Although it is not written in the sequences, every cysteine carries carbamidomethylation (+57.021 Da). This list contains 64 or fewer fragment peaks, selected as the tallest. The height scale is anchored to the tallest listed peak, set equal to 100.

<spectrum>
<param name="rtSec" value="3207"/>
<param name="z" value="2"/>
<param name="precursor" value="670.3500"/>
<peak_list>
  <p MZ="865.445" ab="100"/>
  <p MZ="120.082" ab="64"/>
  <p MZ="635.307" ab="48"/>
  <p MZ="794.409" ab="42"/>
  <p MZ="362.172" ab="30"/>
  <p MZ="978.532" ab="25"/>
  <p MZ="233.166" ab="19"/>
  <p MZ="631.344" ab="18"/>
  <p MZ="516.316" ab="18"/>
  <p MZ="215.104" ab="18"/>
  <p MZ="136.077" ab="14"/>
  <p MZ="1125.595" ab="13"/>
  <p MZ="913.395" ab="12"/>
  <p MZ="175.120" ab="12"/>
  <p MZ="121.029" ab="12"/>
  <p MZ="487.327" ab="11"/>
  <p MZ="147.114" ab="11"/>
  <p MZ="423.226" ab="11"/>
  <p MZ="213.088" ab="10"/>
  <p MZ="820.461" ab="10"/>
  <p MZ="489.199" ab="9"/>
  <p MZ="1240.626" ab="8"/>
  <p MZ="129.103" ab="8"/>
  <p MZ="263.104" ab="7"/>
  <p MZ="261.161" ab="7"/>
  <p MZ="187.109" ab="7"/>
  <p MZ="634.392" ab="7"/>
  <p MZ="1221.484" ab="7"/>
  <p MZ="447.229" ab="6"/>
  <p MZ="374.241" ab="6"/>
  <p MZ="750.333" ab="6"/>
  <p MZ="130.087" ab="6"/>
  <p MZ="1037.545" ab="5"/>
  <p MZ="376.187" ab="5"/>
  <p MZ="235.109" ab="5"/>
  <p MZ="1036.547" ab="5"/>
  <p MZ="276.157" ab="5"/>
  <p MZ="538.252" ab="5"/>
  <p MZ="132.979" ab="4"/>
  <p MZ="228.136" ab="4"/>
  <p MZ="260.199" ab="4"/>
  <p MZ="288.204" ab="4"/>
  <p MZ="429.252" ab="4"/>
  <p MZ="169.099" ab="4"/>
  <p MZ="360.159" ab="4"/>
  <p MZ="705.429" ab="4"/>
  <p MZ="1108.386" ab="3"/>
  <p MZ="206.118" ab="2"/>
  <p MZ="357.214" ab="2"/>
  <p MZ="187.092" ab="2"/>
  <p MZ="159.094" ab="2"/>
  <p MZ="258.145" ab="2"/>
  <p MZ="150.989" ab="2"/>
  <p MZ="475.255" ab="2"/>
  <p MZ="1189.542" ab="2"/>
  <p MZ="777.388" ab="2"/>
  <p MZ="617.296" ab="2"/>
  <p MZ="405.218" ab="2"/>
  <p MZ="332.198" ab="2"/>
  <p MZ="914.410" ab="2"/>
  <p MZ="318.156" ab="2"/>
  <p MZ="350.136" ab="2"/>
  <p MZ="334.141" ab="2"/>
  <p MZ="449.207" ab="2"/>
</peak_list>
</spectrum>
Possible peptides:
1. VDFIAYDVLER [almost certain, 99%]
PTMs: none
Elemental formula: C62H94N14O19
Explained intensity: 64%
Neutral mass: 1338.685 Da
Identified fragments: 865.45 is y7 | 120.08 is imm F | 794.41 is y6 | 362.17 is b3 | 978.53 is y8 | 233.17 is int(FI-28) | 631.34 is y5 | 516.32 is y4 | 215.10 is b2 | 136.08 is imm Y | 1125.60 is y9 | 175.12 is y1 | 1240.63 is y10 | 263.10 is int(DF) | 261.16 is int(FI) | 187.11 is a2 | 447.23 is int(DFIA) | 1037.55 is b9 isotope | 376.19 is int(DFI) | 235.11 is int(AY) | 1036.55 is b9 | 475.26 is b4 | 777.39 is y6-17 | 332.20 is int(FIA) | 350.14 is int(AYD) | 449.21 is int(AYDV)

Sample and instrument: Sample organism: Homo sapiens. Fragmentation type: HCD.